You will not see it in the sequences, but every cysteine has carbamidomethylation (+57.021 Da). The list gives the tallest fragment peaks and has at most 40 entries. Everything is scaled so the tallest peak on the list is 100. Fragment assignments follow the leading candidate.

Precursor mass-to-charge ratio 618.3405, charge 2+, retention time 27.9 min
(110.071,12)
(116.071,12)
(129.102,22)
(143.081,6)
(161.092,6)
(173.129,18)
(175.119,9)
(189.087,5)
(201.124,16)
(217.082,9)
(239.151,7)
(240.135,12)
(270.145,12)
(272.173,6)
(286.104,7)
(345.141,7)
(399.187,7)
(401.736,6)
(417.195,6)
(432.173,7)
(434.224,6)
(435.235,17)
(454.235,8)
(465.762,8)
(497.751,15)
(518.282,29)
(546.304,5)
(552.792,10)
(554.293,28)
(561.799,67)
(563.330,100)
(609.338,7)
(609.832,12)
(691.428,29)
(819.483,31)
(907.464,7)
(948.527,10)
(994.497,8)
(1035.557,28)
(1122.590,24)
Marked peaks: 563.330 -> y4 | 691.428 -> y5 +K | 819.483 -> y6 +Q | 948.527 -> y7 +E | 1035.557 -> y8 +S | 518.282 -> y8^2 | 1122.590 -> y9 +S | 561.799 -> y9^2 | 201.124 -> b2 +IS | 417.195 -> b4 +SE | 129.102 -> y1-H2O | 546.304 -> y4-NH3 | 401.736 -> y6-NH3^2 | 465.762 -> y7-H2O^2 | 552.792 -> y9-H2O^2 | 270.145 -> b3-H2O | 399.187 -> b4-H2O | 173.129 -> a2 | 609.338 -> precursor-H2O^2 | 609.832 -> precursor-NH3^2 | 189.087 -> SE-CO internal | 217.082 -> SE internal | 345.141 -> SEQ internal | 432.173 -> SSEQ internal
Best candidate: ISSEQKPYRK (prob. 0.99)
Modified residues: none | Elemental formula: C54H90N16O17 | Intensity explained: 74% | Backbone bonds with an ion: 6 of 9 | Order not fixed by the main ion series: P7-K10

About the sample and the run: Protease for the digest: trypsin. The spectra come from Orbitrap Exploris 480, and fragmentation was by HCD.